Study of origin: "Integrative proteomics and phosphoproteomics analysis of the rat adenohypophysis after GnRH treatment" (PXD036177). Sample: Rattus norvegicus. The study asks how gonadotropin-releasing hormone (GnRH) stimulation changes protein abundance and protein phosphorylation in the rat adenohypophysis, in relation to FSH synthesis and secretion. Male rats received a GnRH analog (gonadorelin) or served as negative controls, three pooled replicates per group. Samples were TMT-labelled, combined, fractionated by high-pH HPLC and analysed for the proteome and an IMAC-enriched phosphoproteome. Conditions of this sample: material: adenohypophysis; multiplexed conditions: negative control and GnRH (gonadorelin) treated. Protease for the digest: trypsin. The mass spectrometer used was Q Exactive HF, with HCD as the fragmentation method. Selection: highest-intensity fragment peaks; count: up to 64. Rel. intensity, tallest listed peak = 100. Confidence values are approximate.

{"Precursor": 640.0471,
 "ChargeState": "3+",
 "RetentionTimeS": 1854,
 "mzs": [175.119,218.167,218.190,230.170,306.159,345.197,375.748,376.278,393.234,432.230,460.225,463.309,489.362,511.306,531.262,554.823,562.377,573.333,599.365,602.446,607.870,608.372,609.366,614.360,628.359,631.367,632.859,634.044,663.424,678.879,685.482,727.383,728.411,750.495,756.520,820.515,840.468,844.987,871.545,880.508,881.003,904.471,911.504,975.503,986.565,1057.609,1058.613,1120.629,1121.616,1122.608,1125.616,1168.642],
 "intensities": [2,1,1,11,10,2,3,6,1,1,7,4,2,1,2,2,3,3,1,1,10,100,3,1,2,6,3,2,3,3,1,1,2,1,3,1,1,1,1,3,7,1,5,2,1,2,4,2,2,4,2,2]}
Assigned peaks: y1 376.28, y2 463.31, y3 562.38, y4 663.42, y9 1168.64, b1 393.23, b2 750.50, b2^2+ 375.75, b5^2+ 511.31, b6^2+ 554.82, b7^2+ 628.36, b8^2+ 678.88, b9^2+ 728.41, y6-NH3 880.51, prec-H2O^3+ 634.04, tag ion 230.17
Peptide matches:
- [TMT6plex]-YK[TMT6plex]PSSSFTVSK[TMT6plex]: 99%
Calculated monoisotopic mass: 1917.1180 Da; Bond coverage: 8 of 10; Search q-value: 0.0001; Protein match: Cysteine-rich secretory protein LCCL domain containing 2 (Crispld2, A0A0G2JUW3); Position in protein: 450-460; Species: Rattus norvegicus; Neutral mass: 1917.119 Da; Order taken from the database: P3-S5
Apparently also in the isolation window: [TMT6plex]-DDAM[Oxidation]LLK[TMT6plex] (2+, m/z 640.37): b2 460.23, y2 489.36, b3 531.26, y3 602.45, y5 820.52, b6 904.47